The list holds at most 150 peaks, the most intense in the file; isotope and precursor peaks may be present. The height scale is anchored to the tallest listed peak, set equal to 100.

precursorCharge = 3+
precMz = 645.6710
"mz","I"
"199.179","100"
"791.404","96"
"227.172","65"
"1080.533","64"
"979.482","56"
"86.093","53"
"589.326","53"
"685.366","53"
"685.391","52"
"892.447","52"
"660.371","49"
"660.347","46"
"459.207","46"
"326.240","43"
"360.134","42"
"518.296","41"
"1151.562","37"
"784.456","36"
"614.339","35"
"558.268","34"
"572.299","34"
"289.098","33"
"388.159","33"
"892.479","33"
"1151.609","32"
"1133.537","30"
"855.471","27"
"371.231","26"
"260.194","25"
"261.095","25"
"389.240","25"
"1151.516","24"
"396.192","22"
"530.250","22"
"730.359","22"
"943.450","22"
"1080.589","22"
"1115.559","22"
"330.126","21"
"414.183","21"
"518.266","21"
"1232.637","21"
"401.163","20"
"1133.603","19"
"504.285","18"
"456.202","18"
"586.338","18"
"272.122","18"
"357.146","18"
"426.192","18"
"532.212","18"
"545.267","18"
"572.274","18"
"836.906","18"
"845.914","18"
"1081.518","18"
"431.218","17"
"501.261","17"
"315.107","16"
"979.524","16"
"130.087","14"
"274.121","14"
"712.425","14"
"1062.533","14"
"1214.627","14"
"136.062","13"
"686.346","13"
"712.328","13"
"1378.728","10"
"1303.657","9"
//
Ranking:
1. IIVACGGAVATSTMAAEEIK, 99%
Calculated monoisotopic mass: 1933.9853 Da | Error: +3.0 ppm | Bonds covered: 13 of 19 | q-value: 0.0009 | Organism: Escherichia coli | Observed mass: 1933.991 Da
Explained peaks:
130.087: y1-NH3
199.179: a2
227.172: b2
260.194: y2
272.122: int(AAE)
274.121: int(VAC)
289.098: int(ACGG)
326.240: b3
371.231: y3-H2O
389.240: y3
501.261: y4-NH3
572.299: y5-NH3
586.338: a7
589.326: y5
614.339: b7
660.347: y6
685.366: b8
791.404: y7
845.914: y18-H2O++
855.471: b10
892.447: y8
979.482: y9
1062.533: y10-H2O
1080.533: y10
1133.537: y11-H2O
1151.562: y11
1232.637: y12-H2O
1303.657: y13-H2O

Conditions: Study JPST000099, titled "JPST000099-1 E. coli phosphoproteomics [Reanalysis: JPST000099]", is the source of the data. Taxon: Escherichia coli. Sample details: extract: phosphopeptide enrichment. Digestion: trypsin. Note that the instrument was TripleTOF 5600.